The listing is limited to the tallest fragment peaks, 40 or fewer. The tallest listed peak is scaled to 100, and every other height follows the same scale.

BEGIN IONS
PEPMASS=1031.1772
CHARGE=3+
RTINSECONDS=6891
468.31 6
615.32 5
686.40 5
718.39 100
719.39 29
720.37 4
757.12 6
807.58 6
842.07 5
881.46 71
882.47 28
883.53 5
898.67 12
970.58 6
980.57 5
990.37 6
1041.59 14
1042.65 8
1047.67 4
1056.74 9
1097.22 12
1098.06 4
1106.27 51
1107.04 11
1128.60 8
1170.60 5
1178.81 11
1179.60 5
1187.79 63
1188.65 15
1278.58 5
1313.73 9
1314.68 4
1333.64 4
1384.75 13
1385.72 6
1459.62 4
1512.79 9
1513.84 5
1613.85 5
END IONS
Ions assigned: 468.31 = b1 | 615.32 = b2 | 686.40 = b3 | 718.39 = y6 | 719.39 = y6+i | 757.12 = b14^2 | 807.58 = b15^2 | 842.07 = b16-H2O^2 | 881.46 = y7 | 882.47 = y7+i | 898.67 = b17-H2O^2 | 970.58 = b6 | 980.57 = y8 | 1041.59 = b7 | 1042.65 = b7+i | 1047.67 = b19-H2O^2 | 1056.74 = b19^2 | 1097.22 = b20-H2O^2 | 1106.27 = b20^2 | 1128.60 = b8 | 1178.81 = b21-H2O^2 | 1187.79 = b21^2 | 1278.58 = y10 | 1313.73 = b11 | 1314.68 = b11+i | 1384.75 = b12 | 1385.72 = b12+i | 1512.79 = b14 | 1513.84 = b14+i | 1613.85 = b15
Likeliest peptide: [TMTpro]-YFAGNLASGGAAGATSLC[Trioxidation]FVYPLDFAR
Confidence: probable
Elemental formula: C134[13C]7H208N32[15N]2O42S | Calculated monoisotopic mass: 3090.5082 Da | Share of listed intensity explained: 89% | Measured neutral mass: 3090.510 Da

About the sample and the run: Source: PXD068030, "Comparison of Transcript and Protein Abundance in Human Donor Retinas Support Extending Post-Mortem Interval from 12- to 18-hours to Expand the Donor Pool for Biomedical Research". Origin (species): Homo sapiens. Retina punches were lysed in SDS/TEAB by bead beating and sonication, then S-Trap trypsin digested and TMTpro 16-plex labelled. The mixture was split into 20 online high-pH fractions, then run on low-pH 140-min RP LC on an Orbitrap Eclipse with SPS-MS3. Protease used: trypsin. Peptides were fragmented with CID and the spectra were recorded on Orbitrap Eclipse. Expect fragment mass errors of up to 0.5 m/z.